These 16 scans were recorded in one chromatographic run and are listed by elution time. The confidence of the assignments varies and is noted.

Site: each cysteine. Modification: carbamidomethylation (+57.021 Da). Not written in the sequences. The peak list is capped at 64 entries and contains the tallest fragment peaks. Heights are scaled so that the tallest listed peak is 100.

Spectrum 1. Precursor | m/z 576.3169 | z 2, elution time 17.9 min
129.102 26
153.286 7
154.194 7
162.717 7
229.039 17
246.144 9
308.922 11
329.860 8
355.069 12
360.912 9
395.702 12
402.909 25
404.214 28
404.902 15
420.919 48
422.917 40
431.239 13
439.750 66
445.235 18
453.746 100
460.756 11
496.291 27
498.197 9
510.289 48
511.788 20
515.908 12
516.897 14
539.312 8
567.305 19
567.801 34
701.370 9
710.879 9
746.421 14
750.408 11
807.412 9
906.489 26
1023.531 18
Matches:
* KAQREHGVLGG (good, 95%)
Modified residues: none
Formula: C48H82N18O15
Calculated monoisotopic mass: 1150.6207 Da
Error: -1.3 ppm
Bond coverage: 4 of 10
From protein: Putative hydrolase DDAH2 (DDAH2, O95865)
What each peak is: 453.746 is b8²⁺, 510.289 is b9²⁺, 567.801 is p-NH3²⁺, 404.214 is b7²⁺, 906.489 is b8, 567.305 is p-H2O²⁺, 1023.531 is y10, 445.235 is b8-NH3²⁺, 395.702 is b7-NH3²⁺, 246.144 is y3

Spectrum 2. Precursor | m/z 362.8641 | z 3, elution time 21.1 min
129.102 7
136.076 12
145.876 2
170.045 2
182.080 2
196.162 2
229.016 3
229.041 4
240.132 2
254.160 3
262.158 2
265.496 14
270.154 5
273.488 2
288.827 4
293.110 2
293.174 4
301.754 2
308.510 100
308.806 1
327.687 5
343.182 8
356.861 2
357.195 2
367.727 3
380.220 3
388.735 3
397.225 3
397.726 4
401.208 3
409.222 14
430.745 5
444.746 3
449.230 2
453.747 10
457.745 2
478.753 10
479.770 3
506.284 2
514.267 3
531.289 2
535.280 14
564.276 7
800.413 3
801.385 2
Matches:
* [Acetyl]-ARPRPREY (fair, 80%)
* something else (speculative, 20%)
What each peak is: 409.222 is y6²⁺, 136.076 is immonium Y, 478.753 is y7-NH3²⁺, 564.276 is y4, 270.154 is b2, 380.220 is b6-NH3²⁺, 800.413 is y6-NH3, 388.735 is b6²⁺, 444.746 is b7-NH3²⁺, 357.195 is p-H2O³⁺+i, 262.158 is b4²⁺, 506.284 is b4-NH3, 182.080 is y1, 293.110 is y2-H2O, 356.861 is p-H2O³⁺

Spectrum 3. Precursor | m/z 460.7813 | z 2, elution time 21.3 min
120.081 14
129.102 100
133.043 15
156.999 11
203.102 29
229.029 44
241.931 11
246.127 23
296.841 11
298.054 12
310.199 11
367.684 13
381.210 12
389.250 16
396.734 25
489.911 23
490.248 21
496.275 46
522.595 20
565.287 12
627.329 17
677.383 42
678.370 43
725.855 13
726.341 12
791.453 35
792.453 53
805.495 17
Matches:
* KPAKPPVSP (good, 90%)
Modified residues: none
Formula: C43H73N11O11
Calculated monoisotopic mass: 919.5491 Da
Error: -1.1 ppm
Bond coverage: 5 of 8
From protein: Caskin-1 (CASKIN1, Q8WXD9)
What each peak is: 792.453 is y8, 496.275 is y5, 203.102 is y2, 396.734 is y8²⁺, 805.495 is b8, 381.210 is y4-H2O, 310.199 is b6²⁺

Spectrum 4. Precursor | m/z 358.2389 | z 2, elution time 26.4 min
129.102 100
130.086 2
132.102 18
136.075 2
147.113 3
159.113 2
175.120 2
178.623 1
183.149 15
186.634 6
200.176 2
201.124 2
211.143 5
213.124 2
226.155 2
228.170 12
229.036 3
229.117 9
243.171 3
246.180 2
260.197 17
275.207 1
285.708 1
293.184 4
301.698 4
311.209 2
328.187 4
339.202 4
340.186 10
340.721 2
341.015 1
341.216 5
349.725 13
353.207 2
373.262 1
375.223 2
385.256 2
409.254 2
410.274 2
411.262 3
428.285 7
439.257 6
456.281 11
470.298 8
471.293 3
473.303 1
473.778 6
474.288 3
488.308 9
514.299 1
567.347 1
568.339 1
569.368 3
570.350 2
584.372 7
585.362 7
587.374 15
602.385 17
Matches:
* KVISGVL (tentative, 55%)
* KLVSGVL (speculative, 20%)
* KVSGVIL (speculative, 20%)
The fragments do not clearly separate these candidates.
What each peak is (first sequence): 132.102 is y1, 587.374 is y6, 349.725 is p-NH3²⁺, 228.170 is b2, 488.308 is y5, 470.298 is y5-H2O, 584.372 is b6, 428.285 is b4, 211.143 is b2-NH3, 411.262 is b4-NH3, 569.368 is y6-H2O, 375.223 is y4, 200.176 is a2, 410.274 is b4-H2O, 567.347 is b6-NH3

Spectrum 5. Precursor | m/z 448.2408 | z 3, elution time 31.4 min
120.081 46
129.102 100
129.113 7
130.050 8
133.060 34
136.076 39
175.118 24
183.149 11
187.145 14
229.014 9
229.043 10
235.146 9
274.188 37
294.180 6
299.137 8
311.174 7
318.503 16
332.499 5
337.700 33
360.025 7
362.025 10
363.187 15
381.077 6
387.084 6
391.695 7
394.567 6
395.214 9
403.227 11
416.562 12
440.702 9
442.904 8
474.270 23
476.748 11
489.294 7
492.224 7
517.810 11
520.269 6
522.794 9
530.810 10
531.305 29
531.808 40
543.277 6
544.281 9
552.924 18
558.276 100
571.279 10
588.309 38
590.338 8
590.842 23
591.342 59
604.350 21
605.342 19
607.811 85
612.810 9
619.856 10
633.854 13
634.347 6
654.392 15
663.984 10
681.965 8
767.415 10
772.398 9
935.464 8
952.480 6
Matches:
* KVYYDLTRER (firm, 99%)
Modified residues: none
Formula: C60H95N17O18
Calculated monoisotopic mass: 1341.7041 Da
Error: -2.6 ppm
Bond coverage: 6 of 9
From protein: 2-oxoglutarate dehydrogenase complex component E1 (OGDH, Q02218)
What each peak is: 558.276 is y8²⁺, 607.811 is y9²⁺, 136.076 is immonium Y, 337.700 is y5²⁺, 175.118 is y1, 476.748 is y7²⁺, 395.214 is y6²⁺, 544.281 is y4-NH3, 772.398 is y6-NH3, 935.464 is y7-NH3, 129.113 is immonium R, 952.480 is y7

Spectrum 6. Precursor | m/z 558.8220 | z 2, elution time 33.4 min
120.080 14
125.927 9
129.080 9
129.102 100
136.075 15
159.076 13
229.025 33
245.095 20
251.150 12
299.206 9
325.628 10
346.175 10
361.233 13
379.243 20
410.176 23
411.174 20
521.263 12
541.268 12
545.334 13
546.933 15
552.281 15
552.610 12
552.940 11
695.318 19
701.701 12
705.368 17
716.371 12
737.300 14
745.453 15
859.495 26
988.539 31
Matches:
* KENSLAVRSL (good, 90%)
Modified residues: none
Formula: C47H85N15O16
Calculated monoisotopic mass: 1115.6299 Da
Error: -0.4 ppm
Bond coverage: 4 of 9
From protein: Bone morphogenetic protein receptor type-2 (BMPR2, Q13873)
What each peak is: 988.539 is y9, 859.495 is y8, 745.453 is y7, 545.334 is y5

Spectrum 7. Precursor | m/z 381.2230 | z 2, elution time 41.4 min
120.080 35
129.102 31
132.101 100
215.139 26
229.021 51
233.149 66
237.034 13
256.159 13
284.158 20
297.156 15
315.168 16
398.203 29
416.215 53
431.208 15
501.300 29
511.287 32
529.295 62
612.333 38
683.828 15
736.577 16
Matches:
* KADTLTL (good, 85%)
* something else (speculative, 15%)
Modified residues: none
Formula: C33H60N8O12
Calculated monoisotopic mass: 760.4331 Da
Error: -2.1 ppm
Bond coverage: 4 of 6
What each peak is: 132.101 is y1, 233.149 is y2, 529.295 is b5, 416.215 is b4, 612.333 is b6-H2O, 511.287 is b5-H2O, 501.300 is a5, 398.203 is b4-H2O, 215.139 is y2-H2O, 315.168 is b3, 297.156 is b3-H2O

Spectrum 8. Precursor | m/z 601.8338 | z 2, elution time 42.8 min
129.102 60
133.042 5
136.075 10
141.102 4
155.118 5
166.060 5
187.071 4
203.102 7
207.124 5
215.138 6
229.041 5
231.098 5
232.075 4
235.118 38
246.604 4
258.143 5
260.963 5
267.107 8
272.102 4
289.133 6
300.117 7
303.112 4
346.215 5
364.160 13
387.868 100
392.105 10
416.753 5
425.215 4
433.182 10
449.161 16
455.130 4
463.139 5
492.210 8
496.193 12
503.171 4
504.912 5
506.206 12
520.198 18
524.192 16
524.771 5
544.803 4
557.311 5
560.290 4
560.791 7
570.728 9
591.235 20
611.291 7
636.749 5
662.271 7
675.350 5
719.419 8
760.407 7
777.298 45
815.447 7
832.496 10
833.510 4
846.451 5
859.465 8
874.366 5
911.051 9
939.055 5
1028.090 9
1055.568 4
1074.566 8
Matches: unknown

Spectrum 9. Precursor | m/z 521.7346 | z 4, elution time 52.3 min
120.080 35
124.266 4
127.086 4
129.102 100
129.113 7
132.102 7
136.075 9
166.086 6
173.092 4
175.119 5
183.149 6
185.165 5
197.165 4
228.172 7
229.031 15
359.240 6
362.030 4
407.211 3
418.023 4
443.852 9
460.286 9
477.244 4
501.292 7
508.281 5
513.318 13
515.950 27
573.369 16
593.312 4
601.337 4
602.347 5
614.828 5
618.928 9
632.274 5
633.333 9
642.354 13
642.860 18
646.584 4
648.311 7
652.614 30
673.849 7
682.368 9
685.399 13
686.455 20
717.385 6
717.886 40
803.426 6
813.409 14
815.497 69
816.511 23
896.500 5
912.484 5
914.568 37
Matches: no confident match

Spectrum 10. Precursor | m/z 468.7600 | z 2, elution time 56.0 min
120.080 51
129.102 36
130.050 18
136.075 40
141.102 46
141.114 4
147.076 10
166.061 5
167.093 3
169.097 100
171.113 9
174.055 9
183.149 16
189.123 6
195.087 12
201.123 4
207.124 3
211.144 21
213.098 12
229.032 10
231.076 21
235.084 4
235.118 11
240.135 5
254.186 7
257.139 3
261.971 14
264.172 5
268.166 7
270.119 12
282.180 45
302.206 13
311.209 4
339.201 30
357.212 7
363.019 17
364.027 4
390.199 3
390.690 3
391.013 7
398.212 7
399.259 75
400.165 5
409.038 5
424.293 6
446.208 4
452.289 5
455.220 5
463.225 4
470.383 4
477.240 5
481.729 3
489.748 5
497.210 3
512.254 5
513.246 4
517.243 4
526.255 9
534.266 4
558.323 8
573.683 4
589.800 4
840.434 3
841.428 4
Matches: unknown

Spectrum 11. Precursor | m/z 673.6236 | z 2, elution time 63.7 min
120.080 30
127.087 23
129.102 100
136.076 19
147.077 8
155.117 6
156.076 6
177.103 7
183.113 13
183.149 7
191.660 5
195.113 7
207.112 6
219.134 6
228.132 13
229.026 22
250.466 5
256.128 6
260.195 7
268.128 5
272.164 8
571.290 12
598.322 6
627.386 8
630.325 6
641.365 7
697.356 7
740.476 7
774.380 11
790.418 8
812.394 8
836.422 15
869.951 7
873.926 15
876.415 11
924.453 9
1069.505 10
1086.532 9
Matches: no reliable match

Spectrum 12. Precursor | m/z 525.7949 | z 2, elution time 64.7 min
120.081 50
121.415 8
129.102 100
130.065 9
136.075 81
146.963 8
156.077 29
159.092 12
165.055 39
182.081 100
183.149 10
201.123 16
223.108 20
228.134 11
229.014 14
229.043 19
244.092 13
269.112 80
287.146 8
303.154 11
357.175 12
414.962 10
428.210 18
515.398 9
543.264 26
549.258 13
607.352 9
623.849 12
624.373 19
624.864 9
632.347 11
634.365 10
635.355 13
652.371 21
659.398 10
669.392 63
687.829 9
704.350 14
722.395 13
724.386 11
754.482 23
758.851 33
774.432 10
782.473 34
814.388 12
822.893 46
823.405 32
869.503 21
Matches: unassigned

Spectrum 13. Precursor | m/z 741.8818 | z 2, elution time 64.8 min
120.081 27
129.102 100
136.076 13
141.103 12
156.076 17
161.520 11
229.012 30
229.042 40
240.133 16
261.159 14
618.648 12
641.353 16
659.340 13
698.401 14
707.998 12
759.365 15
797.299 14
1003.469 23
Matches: unknown

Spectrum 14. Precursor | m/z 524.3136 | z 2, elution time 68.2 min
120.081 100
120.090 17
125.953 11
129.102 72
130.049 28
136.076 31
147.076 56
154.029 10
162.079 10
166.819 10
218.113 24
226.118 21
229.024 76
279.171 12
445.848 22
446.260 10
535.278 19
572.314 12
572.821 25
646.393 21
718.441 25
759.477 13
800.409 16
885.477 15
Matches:
* KFLSAVLAAQ (good, 90%)
Modified residues: none
Formula: C49H82N12O13
Calculated monoisotopic mass: 1046.6124 Da
Error: +0.2 ppm
Bond coverage: 4 of 9
From protein: Inositol polyphosphate 5-phosphatase OCRL (OCRL, Q01968)
What each peak is: 120.081 is immonium F, 147.076 is y1, 130.049 is y1-NH3, 218.113 is y2, 646.393 is b6, 759.477 is b7

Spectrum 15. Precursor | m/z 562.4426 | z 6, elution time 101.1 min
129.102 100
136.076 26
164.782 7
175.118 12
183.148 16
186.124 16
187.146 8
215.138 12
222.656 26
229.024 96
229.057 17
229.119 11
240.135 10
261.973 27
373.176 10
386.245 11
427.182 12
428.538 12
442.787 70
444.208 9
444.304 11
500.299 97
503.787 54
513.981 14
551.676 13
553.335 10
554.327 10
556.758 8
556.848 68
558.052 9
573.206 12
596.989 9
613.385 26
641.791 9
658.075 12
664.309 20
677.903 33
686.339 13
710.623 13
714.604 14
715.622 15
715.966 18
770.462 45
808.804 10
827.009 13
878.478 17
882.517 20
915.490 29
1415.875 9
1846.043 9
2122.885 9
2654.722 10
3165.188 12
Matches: not identified

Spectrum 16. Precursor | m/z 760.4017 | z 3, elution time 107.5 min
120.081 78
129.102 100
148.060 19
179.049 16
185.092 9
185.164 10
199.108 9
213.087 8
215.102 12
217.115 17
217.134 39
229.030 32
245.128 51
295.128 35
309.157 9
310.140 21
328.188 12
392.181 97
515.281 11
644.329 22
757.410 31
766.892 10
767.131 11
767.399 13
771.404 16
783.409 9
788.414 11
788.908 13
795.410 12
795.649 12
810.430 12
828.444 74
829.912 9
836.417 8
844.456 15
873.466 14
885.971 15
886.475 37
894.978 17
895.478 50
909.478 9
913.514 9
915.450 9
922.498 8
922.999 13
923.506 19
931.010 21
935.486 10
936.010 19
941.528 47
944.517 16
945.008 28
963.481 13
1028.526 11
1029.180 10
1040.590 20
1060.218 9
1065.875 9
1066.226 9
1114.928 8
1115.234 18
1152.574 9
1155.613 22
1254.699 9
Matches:
* KLCWFLDEAAARLLTVPFE (good, 90%)
Modified residues: only the fixed ones
Formula: C107H163N25O28S
Calculated monoisotopic mass: 2278.1820 Da
Error: +0.6 ppm
Bond coverage: 6 of 18
From protein: 6-phosphogluconolactonase (PGLS, O95336)
What each peak is: 392.181 is y3, 120.081 is immonium F, 886.475 is b15-NH3²⁺, 295.128 is y2, 148.060 is y1, 936.010 is b16-NH3²⁺, 894.978 is b15²⁺, 944.517 is b16²⁺, 885.971 is b15-H2O²⁺, 844.456 is b14²⁺, 963.481 is b7, 935.486 is a7
Likely co-fragmented peptide: KSLADELALVDVLEDKLKGEM[Oxidation]MDLQHGSLFLQTP/5 at m/z 760.80, with 515.281 is b5, 644.329 is b6, 757.410 is b7, 828.444 is b8, 941.528 is b9, 1254.699 is b12

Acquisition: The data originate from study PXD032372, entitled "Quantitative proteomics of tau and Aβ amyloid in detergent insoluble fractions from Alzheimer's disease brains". The sample was sourced from Homo sapiens. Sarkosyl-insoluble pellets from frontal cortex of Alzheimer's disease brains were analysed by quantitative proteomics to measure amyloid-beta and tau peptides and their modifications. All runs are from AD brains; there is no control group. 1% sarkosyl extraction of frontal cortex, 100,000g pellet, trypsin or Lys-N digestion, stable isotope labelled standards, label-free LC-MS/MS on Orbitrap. The sample: material: frontal cortex; clinical group: Alzheimer's disease. The peptides come from proteins digested with Lys-N. The peptide ions were fragmented by HCD; the mass spectrometer was Orbitrap Eclipse.